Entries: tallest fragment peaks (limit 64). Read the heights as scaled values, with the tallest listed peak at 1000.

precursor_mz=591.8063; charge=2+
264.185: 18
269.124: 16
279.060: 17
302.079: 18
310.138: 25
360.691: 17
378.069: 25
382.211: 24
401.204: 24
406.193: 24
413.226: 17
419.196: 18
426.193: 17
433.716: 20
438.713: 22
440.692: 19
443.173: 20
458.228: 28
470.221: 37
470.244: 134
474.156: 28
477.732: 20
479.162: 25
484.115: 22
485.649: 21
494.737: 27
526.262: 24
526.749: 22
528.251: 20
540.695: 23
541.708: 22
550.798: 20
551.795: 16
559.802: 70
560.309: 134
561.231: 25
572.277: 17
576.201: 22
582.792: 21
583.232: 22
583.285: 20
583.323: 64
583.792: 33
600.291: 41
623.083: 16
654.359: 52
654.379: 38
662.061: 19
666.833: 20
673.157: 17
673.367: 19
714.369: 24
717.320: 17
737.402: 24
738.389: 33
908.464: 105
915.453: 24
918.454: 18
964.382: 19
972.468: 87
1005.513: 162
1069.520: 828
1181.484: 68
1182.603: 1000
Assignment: LPGNM(ox)AIGHTR (almost certain, 99%)
Formula: C49H83N17O15S; Calculated monoisotopic mass: 1181.5975 Da; Mass error: +0.4 ppm; Matched intensity: 66%; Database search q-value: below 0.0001
Annotated peaks: 1182.60 is precursor, 1069.52 is y10, 470.24 is y4, 908.46 is y9-CH4SO, 972.47 is y9, 583.32 is y5, 654.36 is y6, 600.29 is b6, 458.23 is y8 2+, 526.26 is y10-H2O 2+, 737.40 is y7-CH4SO, 915.45 is y8, 401.20 is y7 2+, 382.21 is b4, 526.75 is y10-NH3 2+, 582.79 is precursor-H2O 2+, 477.73 is y9-H2O 2+, 583.29 is precursor-NH3 2+, 413.23 is y3, 269.12 is internal PGN

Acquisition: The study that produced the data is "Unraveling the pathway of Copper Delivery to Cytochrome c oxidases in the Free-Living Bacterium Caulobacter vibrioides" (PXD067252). Species of origin: Caulobacter vibrioides NA1000. The sample: strain: NA1000; material: whole cells. Digested with trypsin. Instrument = timsTOF Pro.